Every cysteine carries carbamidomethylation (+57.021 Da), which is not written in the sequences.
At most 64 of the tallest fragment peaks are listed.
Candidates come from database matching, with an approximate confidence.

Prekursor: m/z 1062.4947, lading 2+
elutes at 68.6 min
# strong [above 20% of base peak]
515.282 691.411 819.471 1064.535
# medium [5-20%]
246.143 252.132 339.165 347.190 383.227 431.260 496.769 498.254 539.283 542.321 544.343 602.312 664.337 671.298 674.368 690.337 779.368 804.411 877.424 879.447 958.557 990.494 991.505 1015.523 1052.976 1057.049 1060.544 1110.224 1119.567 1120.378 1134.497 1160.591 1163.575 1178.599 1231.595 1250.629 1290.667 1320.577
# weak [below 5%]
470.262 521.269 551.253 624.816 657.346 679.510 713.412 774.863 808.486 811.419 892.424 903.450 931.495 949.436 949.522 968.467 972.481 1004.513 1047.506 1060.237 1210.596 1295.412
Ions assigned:
y5+: 690.34
y10+: 1134.50
y11+: 1320.58
b5+: 542.32
b6+: 657.35
b7+: 804.41
b8+: 990.49
b9+: 1047.51
b8-H2O+: 972.48
Sequence: VSEILDFWGENSGPMTWR
Estimated confidence: 0.90
Modifications: none; Precursor error: -1.6 ppm; Cleavages seen: 6 of 17; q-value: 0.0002; Measured neutral mass: 2122.975 Da; Residues whose order the peaks leave open: V1-L5, E10-G13, P14-R18

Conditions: In terms of species, the sample is from Arabidopsis thaliana. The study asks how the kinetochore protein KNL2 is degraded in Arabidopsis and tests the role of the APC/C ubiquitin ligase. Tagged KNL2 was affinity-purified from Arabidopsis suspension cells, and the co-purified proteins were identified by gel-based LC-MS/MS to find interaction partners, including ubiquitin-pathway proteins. The sample: extract: IgG bead affinity purification, in-gel tryptic digest. The enzyme used for digestion was trypsin. Source instrument: maXis.